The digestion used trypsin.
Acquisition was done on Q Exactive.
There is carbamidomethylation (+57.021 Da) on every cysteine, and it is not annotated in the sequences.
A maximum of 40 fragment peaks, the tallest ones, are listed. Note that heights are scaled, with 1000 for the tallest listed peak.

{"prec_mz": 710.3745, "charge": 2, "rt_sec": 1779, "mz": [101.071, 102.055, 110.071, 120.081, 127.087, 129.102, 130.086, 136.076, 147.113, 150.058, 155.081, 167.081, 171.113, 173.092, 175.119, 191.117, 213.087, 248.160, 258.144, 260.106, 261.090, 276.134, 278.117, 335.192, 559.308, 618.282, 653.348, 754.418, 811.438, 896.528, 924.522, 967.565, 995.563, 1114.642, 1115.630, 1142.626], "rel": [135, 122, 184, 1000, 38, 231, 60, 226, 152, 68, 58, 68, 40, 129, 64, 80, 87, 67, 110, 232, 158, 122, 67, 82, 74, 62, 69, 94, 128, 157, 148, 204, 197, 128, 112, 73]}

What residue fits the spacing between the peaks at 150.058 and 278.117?
Observed 128.059, residue mass 128.059, matched to glutamine (Q).

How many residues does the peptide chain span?
Length: 12 residues.

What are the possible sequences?
LNRQLEGLAFQM
Confidence: 99%
Other candidates: none close

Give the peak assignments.
* 120.08 = Imm-F
* 260.11 = y2-H2O
* 967.57 = a9
* 995.56 = b9
* 261.09 = y2-NH3
* 896.53 = a8
* 924.52 = b8
* 101.07 = Imm-Q
* 811.44 = b7
* 102.06 = Imm-E
* 754.42 = b6
* 1142.63 = b10
* 150.06 = y1
* 278.12 = y2

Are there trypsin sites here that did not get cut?
1, after R3.

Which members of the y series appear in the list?
y1 and y2.

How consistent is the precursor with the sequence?
Compared with the calculated m/z (710.3743), the error amounts to +0.3 ppm.